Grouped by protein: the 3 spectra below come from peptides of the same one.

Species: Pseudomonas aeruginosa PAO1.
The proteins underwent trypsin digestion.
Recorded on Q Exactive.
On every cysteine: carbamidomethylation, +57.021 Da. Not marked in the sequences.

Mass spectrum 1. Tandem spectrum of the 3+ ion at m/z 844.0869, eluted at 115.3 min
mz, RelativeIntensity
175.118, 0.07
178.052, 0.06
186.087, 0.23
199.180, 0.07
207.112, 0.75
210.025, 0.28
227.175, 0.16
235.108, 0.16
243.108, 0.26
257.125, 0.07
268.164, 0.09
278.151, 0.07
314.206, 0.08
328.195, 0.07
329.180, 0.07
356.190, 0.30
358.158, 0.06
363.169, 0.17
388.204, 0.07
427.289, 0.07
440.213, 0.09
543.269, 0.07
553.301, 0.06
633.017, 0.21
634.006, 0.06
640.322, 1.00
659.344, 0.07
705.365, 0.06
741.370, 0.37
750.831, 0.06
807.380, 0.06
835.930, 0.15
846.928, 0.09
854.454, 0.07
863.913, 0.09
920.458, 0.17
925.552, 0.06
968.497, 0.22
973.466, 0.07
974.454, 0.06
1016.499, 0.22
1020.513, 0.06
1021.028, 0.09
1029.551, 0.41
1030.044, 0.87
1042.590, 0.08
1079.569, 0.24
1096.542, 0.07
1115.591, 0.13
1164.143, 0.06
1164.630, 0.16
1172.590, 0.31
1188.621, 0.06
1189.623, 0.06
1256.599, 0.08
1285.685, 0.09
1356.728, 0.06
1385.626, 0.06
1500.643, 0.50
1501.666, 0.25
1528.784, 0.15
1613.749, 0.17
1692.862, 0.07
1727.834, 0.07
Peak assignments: 278.15 is y2; 543.27 is y4; 640.32 is y5; 741.37 is y6; 854.45 is y7; 968.50 is y8; 1096.54 is y9; 1256.60 is y10; 1385.63 is y11; 1500.64 is y12; 750.83 is y12(2+); 1613.75 is y13; 807.38 is y13(2+); 863.91 is y14(2+); 920.46 is y15(2+); 1020.51 is y17(2+); 235.11 is b2; 363.17 is b3; 388.20 is y3-H2O; 207.11 is a2; 314.21 is int. SLI; 329.18 is int. QSL; 356.19 is int. QNL; 358.16 is int. IDE; 427.29 is int. SLIL
Ranking: {"SFQQSLILIDECQNLTPHQMK": "99%"}

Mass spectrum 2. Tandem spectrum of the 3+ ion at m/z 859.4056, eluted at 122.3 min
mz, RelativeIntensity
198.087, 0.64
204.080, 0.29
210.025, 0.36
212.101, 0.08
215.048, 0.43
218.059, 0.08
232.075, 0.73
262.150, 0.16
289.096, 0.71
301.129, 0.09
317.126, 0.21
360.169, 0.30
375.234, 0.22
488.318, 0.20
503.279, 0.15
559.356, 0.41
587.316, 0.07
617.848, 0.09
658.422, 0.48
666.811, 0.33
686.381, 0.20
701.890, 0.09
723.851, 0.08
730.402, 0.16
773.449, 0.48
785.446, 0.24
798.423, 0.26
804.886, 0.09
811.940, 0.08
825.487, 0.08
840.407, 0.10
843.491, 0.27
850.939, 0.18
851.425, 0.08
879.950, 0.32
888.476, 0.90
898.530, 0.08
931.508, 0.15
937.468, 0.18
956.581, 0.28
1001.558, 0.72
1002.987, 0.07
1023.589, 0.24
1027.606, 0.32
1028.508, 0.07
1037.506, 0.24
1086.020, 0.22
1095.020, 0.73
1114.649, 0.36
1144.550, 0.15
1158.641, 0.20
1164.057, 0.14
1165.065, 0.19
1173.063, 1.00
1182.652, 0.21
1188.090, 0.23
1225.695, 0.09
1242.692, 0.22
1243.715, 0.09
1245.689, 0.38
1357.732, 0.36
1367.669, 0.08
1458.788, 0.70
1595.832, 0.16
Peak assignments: 262.15 is y2; 375.23 is y3; 488.32 is y4; 559.36 is y5; 658.42 is y6; 773.45 is y7; 888.48 is y8; 1001.56 is y9; 1114.65 is y10; 1242.69 is y11; 1357.73 is y12; 1458.79 is y13; 1595.83 is y14; 798.42 is y14(2+); 879.95 is y15(2+); 937.47 is y16(2+); 1037.51 is y18(2+); 1095.02 is y19(2+); 1144.55 is y20(2+); 1173.06 is y21(2+); 232.08 is b2; 289.10 is b3; 1028.51 is y18-H2O(2+); 1086.02 is y19-H2O(2+); 1164.06 is y21-H2O(2+); 204.08 is a2; 218.06 is int. CG; 301.13 is int. YH; 317.13 is int. CGV
Ranking: {"ACGVDAEDYHTDQLIDDVALLSR": "99%"}
Probably co-isolated: LTGNAIRVPTPNVSMAILNLNLEK, charge 3, m/z 860.15; its peaks: 503.28 is y4; 825.49 is b8; 843.49 is y7; 956.58 is y8; 1023.59 is b10; 1027.61 is y9; 1245.69 is y11

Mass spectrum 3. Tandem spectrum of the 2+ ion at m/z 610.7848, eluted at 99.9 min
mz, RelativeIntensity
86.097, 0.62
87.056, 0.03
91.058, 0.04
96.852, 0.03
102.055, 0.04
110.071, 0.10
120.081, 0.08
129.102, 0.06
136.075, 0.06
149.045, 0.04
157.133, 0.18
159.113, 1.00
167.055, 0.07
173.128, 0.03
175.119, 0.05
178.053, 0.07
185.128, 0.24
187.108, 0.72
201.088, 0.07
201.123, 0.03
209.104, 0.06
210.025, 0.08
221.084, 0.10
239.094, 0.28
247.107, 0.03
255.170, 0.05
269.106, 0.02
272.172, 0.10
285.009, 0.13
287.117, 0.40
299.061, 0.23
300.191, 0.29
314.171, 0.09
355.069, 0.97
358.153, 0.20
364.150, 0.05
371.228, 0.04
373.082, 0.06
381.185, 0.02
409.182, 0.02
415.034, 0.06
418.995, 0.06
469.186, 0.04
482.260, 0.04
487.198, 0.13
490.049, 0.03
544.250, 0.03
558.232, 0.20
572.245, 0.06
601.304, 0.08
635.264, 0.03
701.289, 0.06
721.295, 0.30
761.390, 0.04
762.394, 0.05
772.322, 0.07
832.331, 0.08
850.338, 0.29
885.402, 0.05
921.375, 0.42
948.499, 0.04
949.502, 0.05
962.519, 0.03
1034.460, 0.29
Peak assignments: 287.12 is y2; 358.15 is y3; 487.20 is y4; 558.23 is y5; 721.30 is y6; 850.34 is y7; 921.38 is y8; 1034.46 is y9; 187.11 is b2; 300.19 is b3; 371.23 is b4; 269.11 is y2-H2O; 469.19 is y4-H2O; 832.33 is y7-H2O; 482.26 is b5-H2O; 159.11 is a2; 157.13 is int. LA-CO; 185.13 is int. LA; 201.09 is int. AE; 209.10 is int. AH; 314.17 is int. LAE; 364.15 is int. AEY; 409.18 is int. AEAH; 86.10 is immonium L/I; 102.06 is immonium E; 110.07 is immonium H; 136.08 is immonium Y
Ranking: {"SVLAEYAEAHM": "99%"}

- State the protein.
  PIN domain-containing protein (PA3919, Q9HX94).

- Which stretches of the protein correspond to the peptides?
  ACGVDAEDYHTDQLIDDVALLSR (151-173), SFQQSLILIDECQNLTPHQMK (376-396), SVLAEYAEAHM (453-463).

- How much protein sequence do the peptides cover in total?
  That is 55 of 463 residues, so 12%.